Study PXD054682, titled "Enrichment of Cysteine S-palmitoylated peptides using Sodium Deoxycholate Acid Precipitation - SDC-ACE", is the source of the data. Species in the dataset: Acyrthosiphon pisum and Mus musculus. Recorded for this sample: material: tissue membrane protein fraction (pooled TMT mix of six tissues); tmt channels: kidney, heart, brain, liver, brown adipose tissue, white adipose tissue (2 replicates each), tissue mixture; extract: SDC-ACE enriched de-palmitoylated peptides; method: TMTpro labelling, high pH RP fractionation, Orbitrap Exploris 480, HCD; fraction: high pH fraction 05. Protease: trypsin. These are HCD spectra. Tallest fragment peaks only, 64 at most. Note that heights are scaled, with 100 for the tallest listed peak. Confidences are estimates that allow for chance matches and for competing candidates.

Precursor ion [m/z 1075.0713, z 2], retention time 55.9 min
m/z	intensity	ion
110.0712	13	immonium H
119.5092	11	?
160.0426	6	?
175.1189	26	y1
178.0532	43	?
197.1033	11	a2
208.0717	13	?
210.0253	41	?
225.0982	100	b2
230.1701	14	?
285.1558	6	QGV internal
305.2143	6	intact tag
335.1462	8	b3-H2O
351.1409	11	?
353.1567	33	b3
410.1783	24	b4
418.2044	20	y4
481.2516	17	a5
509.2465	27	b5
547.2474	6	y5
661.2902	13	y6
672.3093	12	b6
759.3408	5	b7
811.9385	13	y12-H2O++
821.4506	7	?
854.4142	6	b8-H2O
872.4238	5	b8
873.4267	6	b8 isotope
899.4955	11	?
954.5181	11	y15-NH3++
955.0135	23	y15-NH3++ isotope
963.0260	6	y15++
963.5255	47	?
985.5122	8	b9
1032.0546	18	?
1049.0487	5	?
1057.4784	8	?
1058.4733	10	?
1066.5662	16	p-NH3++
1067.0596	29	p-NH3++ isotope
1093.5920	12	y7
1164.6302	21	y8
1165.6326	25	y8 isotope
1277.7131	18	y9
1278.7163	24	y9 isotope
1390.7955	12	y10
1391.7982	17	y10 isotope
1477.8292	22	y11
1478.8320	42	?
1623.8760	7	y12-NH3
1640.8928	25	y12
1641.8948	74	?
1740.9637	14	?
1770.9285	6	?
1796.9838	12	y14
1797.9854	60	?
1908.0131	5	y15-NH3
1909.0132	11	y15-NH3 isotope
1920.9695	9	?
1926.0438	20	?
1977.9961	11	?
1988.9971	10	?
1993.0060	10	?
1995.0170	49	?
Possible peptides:
1) SHQGVYSLLAK[+304.2071]NEGGER | 0.99
Error: +1.5 ppm; Share of listed intensity explained: 55%; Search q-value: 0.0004; Protein match: Titin (Ttn, A2ASS6); Protein positions: 18377-18393; Order not fixed by the main ion series: S1-H2, G14-E16